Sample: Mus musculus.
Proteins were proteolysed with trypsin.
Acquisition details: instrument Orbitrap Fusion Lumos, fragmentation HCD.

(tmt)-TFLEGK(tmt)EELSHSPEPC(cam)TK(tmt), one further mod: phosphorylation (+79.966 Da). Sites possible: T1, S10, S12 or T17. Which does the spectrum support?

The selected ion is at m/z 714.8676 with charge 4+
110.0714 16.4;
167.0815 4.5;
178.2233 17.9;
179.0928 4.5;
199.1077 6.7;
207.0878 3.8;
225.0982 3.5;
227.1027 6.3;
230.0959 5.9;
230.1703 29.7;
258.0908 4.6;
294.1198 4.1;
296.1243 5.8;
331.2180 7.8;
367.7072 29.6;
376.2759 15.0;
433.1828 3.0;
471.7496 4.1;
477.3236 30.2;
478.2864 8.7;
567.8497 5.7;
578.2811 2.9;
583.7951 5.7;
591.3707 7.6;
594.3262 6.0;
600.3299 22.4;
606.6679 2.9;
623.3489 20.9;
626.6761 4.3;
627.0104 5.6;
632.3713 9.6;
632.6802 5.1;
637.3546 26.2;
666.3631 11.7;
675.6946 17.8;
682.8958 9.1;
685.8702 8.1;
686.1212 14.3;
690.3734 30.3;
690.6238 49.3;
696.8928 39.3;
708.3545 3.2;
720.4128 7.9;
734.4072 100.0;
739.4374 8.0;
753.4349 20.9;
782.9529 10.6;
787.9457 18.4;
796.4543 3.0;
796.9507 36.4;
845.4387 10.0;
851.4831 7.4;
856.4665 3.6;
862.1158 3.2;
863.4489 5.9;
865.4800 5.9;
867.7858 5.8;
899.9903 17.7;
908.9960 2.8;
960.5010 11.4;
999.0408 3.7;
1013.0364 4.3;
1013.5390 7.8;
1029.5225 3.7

ion(s): b10++ at 796.9507 and b11++ at 865.4800 | fits: S12 | does not fit: S10. Putting the modification on S12 matches y4++ at 367.7072, y2 at 477.3236 and y4 at 734.4072; putting it on T17 does not. Ion(s) b8++ at 696.8928, b9++ at 753.4349 and b10++ at 796.9507: match for S12, no match for T1. The site is S12, and the peptide is written (tmt)-TFLEGK(tmt)EELSHS(ph)PEPC(cam)TK(tmt).

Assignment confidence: very high
Identified fragments: 376.2759 y1 +K(tmt); 477.3236 y2 +T; 637.3546 y3 +C(cam); 734.4072 y4 +P; 367.7072 y4++; 863.4489 y5 +E; 960.5010 y6 +P; 331.2180 b1 +(tmt)-T; 478.2864 b2 +F; 591.3707 b3 +L; 720.4128 b4 +E; 567.8497 b6++ +GK(tmt); 632.3713 b7++ +E; 696.8928 b8++ +E; 753.4349 b9++ +L; 796.9507 b10++ +S; 865.4800 b11++ +H; 708.3545 b14+++ +S(ph)PE; 845.4387 y5-H2O; 471.7496 y6-H2O++; 1029.5225 y7-H3PO4; 583.7951 y8-H3PO4++; 787.9457 b10-H2O++; 899.9903 b12-H3PO4++; 1013.0364 b14-H3PO4++; 690.3734 precursor-H3PO4++++; 199.1077 int PE-CO; 207.0878 int SH-H2O; 225.0982 int SH; 227.1027 int PE; 230.0959 int PC(cam)-CO; 258.0908 int PC(cam); 110.0714 immonium H; 230.1703 cleaved tag; 690.6238 precursor-H3PO4++++ M+1; 1013.5390 b14-H3PO4++ M+1